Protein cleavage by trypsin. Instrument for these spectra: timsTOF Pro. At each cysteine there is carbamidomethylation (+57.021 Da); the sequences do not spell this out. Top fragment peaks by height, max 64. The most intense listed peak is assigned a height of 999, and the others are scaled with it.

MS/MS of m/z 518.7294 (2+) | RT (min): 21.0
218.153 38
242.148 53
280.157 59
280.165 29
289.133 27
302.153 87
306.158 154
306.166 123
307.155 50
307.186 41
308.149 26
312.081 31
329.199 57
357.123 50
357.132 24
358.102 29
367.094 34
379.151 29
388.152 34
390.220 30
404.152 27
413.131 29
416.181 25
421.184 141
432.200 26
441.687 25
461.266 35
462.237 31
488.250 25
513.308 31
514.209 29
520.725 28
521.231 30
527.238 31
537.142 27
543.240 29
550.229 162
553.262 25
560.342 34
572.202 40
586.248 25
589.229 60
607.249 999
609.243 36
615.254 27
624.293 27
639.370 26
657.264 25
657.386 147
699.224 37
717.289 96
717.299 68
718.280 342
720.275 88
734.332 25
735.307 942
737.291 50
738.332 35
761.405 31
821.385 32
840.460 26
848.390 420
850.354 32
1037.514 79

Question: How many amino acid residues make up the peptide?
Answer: Length: 9 residues.

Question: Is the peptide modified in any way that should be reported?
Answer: Yes, namely deamidation on Q6.

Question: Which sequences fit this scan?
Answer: GMIQGQ[Deamidated]DMR [near certain]

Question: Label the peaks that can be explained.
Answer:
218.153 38 ?
242.148 53 int. IQ
280.157 59 ?
280.165 29 ?
289.133 27 y2-NH3
302.153 87 b3
306.158 154 y2
306.166 123 ?
307.155 50 ?
307.186 41 ?
308.149 26 ?
312.081 31 ?
329.199 57 ?
357.123 50 ?
357.132 24 ?
358.102 29 ?
367.094 34 ?
379.151 29 ?
388.152 34 ?
390.220 30 ?
404.152 27 ?
413.131 29 ?
416.181 25 y7-NH3^2
421.184 141 y3
432.200 26 ?
441.687 25 ?
461.266 35 ?
462.237 31 ?
488.250 25 ?
513.308 31 ?
514.209 29 ?
520.725 28 ?
521.231 30 ?
527.238 31 ?
537.142 27 ?
543.240 29 ?
550.229 162 y4
553.262 25 ?
560.342 34 ?
572.202 40 ?
586.248 25 ?
589.229 60 ?
607.249 999 y5
609.243 36 ?
615.254 27 ?
624.293 27 ?
639.370 26 ?
657.264 25 ?
657.386 147 ?
699.224 37 ?
717.289 96 ?
717.299 68 y6-H2O
718.280 342 y6-NH3
720.275 88 ?
734.332 25 ?
735.307 942 y6
737.291 50 ?
738.332 35 ?
761.405 31 ?
821.385 32 ?
840.460 26 ?
848.390 420 y7
850.354 32 ?
1037.514 79 ?

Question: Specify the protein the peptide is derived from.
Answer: Elongation factor G (fusA, B8H414), residues 629 to 637.

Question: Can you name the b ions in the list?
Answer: b3.

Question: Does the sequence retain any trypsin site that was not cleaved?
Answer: Missed sites: 0.

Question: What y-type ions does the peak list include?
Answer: y2, y3, y4, y5, y6 and y7.